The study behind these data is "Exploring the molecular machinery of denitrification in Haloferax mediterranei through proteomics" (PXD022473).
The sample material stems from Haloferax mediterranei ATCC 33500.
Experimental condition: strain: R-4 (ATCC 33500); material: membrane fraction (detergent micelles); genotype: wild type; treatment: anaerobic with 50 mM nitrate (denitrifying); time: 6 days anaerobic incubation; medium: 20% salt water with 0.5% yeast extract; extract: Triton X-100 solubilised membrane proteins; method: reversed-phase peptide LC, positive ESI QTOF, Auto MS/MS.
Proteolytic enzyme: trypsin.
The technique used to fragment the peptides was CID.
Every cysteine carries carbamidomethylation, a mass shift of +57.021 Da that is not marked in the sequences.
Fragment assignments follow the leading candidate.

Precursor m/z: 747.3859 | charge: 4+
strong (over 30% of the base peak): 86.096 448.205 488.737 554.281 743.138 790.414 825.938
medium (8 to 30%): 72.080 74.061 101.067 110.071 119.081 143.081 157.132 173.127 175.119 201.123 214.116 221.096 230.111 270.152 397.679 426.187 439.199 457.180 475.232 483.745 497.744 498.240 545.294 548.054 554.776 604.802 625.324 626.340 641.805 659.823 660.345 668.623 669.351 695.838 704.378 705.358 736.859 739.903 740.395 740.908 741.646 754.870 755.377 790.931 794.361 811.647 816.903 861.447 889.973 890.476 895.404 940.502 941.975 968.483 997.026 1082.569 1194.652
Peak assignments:
m/z 175.119: y1
m/z 968.483: y8
m/z 1194.652: y10
m/z 704.378: y13²⁺
m/z 739.903: y14²⁺
m/z 790.414: y15²⁺
m/z 825.938: y16²⁺
m/z 889.973: y17²⁺
m/z 940.502: y18²⁺
m/z 997.026: y19²⁺
m/z 457.180: b4
m/z 794.361: b7
m/z 397.679: b7²⁺
m/z 895.404: b8
m/z 448.205: b8²⁺
m/z 497.744: b9²⁺
m/z 554.281: b10²⁺
m/z 604.802: b11²⁺
m/z 754.870: b14²⁺
m/z 861.447: b17²⁺
m/z 660.345: y12-NH3²⁺
m/z 439.199: b8-H2O²⁺
m/z 488.737: b9-H2O²⁺
m/z 659.823: b12-H2O²⁺
m/z 695.838: b13-NH3²⁺
m/z 816.903: b16-H2O²⁺
m/z 743.138: prec-NH3⁴⁺
m/z 143.081: internal-AA
m/z 173.127: internal-VT-CO
m/z 201.123: internal-VT
m/z 214.116: internal-AAA
m/z 72.080: imm(V)
m/z 74.061: imm(T)
m/z 86.096: imm(L/I)
m/z 110.071: imm(H)
m/z 755.377: b14²⁺ isotope
m/z 890.476: y17²⁺ isotope
Top hit: GFDHVTHTVITQATAAAALLDLDHEAIR, 0.90
PTMs: none
Molecular formula: C131H208N38O42
Calculated monoisotopic mass: 2985.5308 Da
Precursor error: -5.5 ppm
Matched intensity: 69%
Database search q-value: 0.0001
Source protein: 2-methylcitrate dehydratase (prpD, I3R9U2)
Protein's organism: Haloferax mediterranei
Stretches of unproven order: G1-H4, V5-H7, D21-I27